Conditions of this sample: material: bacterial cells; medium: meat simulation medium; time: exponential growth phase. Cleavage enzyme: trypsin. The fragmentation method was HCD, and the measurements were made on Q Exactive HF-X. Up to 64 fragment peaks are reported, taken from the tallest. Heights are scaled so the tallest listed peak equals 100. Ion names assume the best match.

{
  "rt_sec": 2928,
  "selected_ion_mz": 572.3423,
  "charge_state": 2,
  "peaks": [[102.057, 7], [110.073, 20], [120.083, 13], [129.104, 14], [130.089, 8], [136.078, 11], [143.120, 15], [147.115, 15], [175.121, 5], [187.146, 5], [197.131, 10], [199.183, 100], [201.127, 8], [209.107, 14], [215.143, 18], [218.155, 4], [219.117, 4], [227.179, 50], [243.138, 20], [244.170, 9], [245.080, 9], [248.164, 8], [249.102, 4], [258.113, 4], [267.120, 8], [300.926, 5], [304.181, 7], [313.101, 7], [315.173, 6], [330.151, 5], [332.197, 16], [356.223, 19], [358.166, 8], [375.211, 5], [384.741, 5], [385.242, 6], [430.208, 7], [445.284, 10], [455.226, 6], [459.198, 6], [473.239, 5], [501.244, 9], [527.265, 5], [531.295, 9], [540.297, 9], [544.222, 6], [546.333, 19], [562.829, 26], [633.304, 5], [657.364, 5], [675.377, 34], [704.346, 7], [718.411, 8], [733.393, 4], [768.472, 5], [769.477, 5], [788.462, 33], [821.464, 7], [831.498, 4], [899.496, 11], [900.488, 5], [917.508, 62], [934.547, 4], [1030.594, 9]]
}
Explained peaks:
y1	147.115
y2	218.155
y3	332.197
y4	445.284
y5	546.333
y6	675.377
y7	788.462
y8	917.508
y9	1030.594
b2	227.179
b3	356.223
y1-H2O	129.104
y1-NH3	130.089
y2-NH3	201.127
y3-NH3	315.173
y6-H2O	657.364
y8-H2O	899.496
y8-NH3	900.488
a2	199.183
int TL-CO	187.146
int TL-H2O	197.131
int TL	215.143
int LE	243.138
Imm-E	102.057
Match: LLEIETLNAK
Conf.: 0.99
Mods: none
Molecular formula: C51H90N12O17
Monoisotopic mass: 1142.6547 Da
Mass error: +13.4 ppm
Explained intensity: 61%
Cleavages seen: 9 of 9
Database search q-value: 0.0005
From protein: ATP-dependent zinc metalloprotease FtsH (ftsH, A0A1D2KGM4)
Position in protein: 596-605